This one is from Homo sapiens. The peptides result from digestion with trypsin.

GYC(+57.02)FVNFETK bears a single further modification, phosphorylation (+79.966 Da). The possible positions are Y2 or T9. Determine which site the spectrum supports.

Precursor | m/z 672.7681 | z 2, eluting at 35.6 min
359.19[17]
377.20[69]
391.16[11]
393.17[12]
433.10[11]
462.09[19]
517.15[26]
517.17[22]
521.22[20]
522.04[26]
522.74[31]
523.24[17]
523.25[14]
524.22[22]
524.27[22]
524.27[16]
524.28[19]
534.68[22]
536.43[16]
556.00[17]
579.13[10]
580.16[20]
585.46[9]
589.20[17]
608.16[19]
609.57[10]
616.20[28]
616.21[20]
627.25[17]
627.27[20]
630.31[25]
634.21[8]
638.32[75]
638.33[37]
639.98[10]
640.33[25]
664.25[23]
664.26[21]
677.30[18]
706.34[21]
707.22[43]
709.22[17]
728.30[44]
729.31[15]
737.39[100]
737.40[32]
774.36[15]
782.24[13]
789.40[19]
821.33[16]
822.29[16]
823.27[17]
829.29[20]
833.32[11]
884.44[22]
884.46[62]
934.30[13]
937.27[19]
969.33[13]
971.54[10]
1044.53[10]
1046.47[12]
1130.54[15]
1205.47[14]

Position of the modification: Y2. Written out: GY(+79.97)C(+57.02)FVNFETK. Y2, not T9, is consistent with y3 at 377.20, y5 at 638.32 and y6 at 737.39.

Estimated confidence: 0.99
Interpreted peaks:
m/z 359.19: y3-H2O
m/z 377.20: y3
m/z 391.16: int(NFE)
m/z 433.10: a3
m/z 521.22: int(C(+57.02)FVN)
m/z 522.74: y8++
m/z 524.27: y4
m/z 580.16: a4
m/z 608.16: b4
m/z 638.32: y5
m/z 664.25: prec-NH3++
m/z 707.22: b5
m/z 737.39: y6
m/z 884.46: y7